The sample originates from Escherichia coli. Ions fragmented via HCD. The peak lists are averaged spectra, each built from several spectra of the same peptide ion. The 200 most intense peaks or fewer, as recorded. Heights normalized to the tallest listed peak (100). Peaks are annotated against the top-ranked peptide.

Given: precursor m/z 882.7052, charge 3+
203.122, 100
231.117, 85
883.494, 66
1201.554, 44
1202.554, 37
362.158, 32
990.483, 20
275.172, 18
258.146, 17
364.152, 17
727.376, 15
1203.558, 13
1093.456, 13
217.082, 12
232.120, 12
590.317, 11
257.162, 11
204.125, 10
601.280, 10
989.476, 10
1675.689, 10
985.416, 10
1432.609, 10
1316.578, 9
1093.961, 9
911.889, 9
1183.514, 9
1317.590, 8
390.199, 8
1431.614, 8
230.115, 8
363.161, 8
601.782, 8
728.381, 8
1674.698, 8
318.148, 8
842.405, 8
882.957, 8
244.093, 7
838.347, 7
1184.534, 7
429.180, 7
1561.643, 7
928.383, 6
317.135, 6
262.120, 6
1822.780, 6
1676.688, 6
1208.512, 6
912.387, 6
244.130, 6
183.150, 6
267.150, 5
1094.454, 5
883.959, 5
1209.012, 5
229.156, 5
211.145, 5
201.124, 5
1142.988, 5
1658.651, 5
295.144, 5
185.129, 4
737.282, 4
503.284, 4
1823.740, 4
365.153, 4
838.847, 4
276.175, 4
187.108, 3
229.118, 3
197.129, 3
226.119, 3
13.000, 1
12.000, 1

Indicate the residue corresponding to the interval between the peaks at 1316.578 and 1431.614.
A residue mass of 115.027, that of aspartate (D), matches the observed gap of 115.036.

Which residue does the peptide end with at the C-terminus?
K, that is, lysine.

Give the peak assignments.
- a2, 203.12
- b2, 231.12
- y10, 1201.55
- y10 isotope, 1202.55
- b3, 362.16
- y2, 275.17
- y2-17, 258.15
- internal SEF, 364.15
- y6, 727.38
- y10 2nd isotope, 1203.56
- y18^2, 1093.46
- internal SE, 217.08
- b2 isotope, 232.12
- y5, 590.32
- y2-18, 257.16
- a2 isotope, 204.13
- y10^2, 601.28
- y8, 989.48
- y14, 1675.69
- y16^2, 985.42
- y12 isotope, 1432.61
- y11, 1316.58
- y18^2 isotope, 1093.96
- y15^2, 911.89
- y11 isotope, 1317.59
- y3, 390.20
- y12, 1431.61
- b3 isotope, 363.16
- y10^2 isotope, 601.78
- y6 isotope, 728.38
- internal MVS, 318.15
- y7, 842.41
- internal DQ, 244.09
- y14^2, 838.35
- y10-17, 1184.53
- y15, 1822.78
- y14 isotope, 1676.69
- y20^2, 1208.51
- y15^2 isotope, 912.39
- internal FF-28, 267.15
- y18^2 2nd isotope, 1094.45
- y20^2 isotope, 1209.01
- internal SL, 201.12
- y19^2, 1142.99
- y14-17, 1658.65
- internal FF, 295.14
- y4, 503.28
- internal SEF isotope, 365.15
- y14^2 isotope, 838.85
- y2 isotope, 276.18
- internal VS, 187.11
- internal LD, 229.12

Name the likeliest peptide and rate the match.
1) MVMVSEFFN[Deamidated]EDDPDFDHSLDQK	99%

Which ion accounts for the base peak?
The annotation at m/z 203.122 is a2, which stands for the first 2 residues (MV), charge 1+, minus CO.

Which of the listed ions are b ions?
b2 and b3.